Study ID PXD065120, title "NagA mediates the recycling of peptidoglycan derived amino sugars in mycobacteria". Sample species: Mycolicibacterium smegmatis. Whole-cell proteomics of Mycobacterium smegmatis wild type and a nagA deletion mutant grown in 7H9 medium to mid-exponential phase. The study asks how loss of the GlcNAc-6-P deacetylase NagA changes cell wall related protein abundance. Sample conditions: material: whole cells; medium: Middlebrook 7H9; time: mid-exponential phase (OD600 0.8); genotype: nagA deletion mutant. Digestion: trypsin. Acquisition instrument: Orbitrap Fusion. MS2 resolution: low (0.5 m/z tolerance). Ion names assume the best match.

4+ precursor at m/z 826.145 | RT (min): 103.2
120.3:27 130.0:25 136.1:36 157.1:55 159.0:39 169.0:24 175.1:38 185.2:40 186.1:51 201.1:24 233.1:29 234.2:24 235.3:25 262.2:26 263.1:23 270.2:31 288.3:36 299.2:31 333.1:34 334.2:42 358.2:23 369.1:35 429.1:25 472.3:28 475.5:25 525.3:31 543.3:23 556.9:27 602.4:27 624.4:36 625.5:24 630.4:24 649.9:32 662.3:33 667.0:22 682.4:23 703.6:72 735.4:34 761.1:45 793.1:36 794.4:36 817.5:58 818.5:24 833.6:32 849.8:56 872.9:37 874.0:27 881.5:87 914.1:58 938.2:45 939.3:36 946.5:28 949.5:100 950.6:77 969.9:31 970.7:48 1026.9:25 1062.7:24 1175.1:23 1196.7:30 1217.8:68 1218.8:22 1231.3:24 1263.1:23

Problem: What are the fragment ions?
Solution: 120.3 = imm. F; 157.1 = a2+ or y1-H2O+; 175.1 = y1+; 185.2 = b2+; 262.2 = y2+; 333.1 = y3+; 475.5 = b9++; 602.4 = a6+; 630.4 = b6+; 682.4 = b13++; 735.4 = y12++; 849.8 = y14++; 949.5 = b9+; 950.6 = b9+ iso1; 969.9 = y16++; 1026.9 = y17++; 1263.1 = y22++

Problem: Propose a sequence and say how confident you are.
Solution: ALANFLFGDDDALIQIDM(ox)GEFHDRFTASR
How sure: almost certain, 99%